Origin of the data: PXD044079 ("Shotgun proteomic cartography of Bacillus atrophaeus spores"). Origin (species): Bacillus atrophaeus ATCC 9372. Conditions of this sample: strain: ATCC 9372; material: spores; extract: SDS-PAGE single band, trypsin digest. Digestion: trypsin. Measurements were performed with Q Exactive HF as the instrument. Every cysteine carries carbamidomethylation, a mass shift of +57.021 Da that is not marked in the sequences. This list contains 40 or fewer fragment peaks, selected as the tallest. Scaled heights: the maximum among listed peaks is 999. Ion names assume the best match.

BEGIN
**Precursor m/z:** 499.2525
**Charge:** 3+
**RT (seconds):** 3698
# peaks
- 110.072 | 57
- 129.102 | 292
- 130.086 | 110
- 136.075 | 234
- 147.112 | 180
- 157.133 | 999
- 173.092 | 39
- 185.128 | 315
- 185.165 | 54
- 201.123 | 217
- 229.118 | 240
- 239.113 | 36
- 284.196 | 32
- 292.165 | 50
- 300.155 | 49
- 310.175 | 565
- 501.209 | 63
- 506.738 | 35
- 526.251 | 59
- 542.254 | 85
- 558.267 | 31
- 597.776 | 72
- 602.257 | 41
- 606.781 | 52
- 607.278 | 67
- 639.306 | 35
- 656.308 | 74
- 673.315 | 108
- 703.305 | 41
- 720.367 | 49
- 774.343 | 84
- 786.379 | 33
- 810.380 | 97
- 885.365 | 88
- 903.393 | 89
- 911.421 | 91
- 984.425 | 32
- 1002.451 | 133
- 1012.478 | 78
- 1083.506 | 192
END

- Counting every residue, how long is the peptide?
  13 residues in total.

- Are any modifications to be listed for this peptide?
  Negative.

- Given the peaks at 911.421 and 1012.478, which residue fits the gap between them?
  For a gap of 101.057, the match is threonine (T), with residue mass 101.048.

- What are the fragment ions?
  147.112 (y(1) +K), 310.175 (y(2) +Y), 526.251 (y(4) +TD), 673.315 (y(5) +F), 810.380 (y(6) +H), 911.421 (y(7) +T), 1012.478 (y(8) +T), 506.738 (y(8)(2+)), 1083.506 (y(9) +A), 542.254 (y(9)(2+)), 606.781 (y(10)(2+) +E), 656.308 (y(11)(2+) +V), 185.128 (b(2) +AI), 284.196 (b(3) +V), 129.102 (y(1)-H2O), 130.086 (y(1)-NH3), 292.165 (y(2)-H2O), 597.776 (y(10)-H2O(2+)), 157.133 (a(2)), 173.092 (int(AT)), 201.123 (int(VE-CO)), 229.118 (int(VE)), 239.113 (int(TH)), 300.155 (int(VEA)), 501.209 (int(HFTD)), 110.072 (immonium H), 136.075 (immonium Y), 607.278 (y(10)(2+) isotope)

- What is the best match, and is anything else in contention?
  AIVEATTHFTDYK
Match probability: 99%

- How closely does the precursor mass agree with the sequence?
  Taking 499.2524 as the calculated m/z, the error equals +0.1 ppm.

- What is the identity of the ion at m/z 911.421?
  The identity of the m/z 911.421 peak is y(7): the last 7 residues (THFTDYK), charge 1+.

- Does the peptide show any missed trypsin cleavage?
  Missed sites: 0.